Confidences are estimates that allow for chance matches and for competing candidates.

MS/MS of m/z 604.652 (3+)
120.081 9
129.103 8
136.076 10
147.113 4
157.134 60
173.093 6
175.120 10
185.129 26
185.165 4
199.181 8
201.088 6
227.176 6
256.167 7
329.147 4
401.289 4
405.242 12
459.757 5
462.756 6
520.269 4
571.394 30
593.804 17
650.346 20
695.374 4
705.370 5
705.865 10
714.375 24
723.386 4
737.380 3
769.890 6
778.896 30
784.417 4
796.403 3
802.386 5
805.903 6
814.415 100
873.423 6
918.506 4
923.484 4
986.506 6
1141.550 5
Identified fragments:
y13(2+) 814.42
a2 157.13
y12(2+) 778.90
b2 185.13
y11(2+) 714.38
y10(2+) 650.35
y9(2+) 593.80
y6(2+) 405.24
y11-NH3(2+) 705.87
y1 175.12
imm(F) 120.08
b3 256.17
y7(2+) 462.76
AE internal 201.09
AE-CO internal 173.09
b13(2+) 769.89
y13-NH3(2+) 805.90
y11-H2O(2+) 705.37
y8(2+) 520.27
AEQ internal 329.15
Interpretation: ALAEQLFDDERHIVR
Confidence in the match: confident
Monoisotopic mass: 1810.9326 Da
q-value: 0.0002
Observed mass: 1810.934 Da

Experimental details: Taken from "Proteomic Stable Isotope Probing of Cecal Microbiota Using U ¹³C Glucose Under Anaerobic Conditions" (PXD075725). Sample conditions: organism: mouse cecal microbiota; treatment: 100% U-13C glucose labelling; medium: deoxygenated M9 medium with 0.3 g/L sodium thioglycolate; setting: anaerobic incubation. Proteins were proteolysed with trypsin. Which instrument and fragmentation? Orbitrap Fusion Lumos and HCD.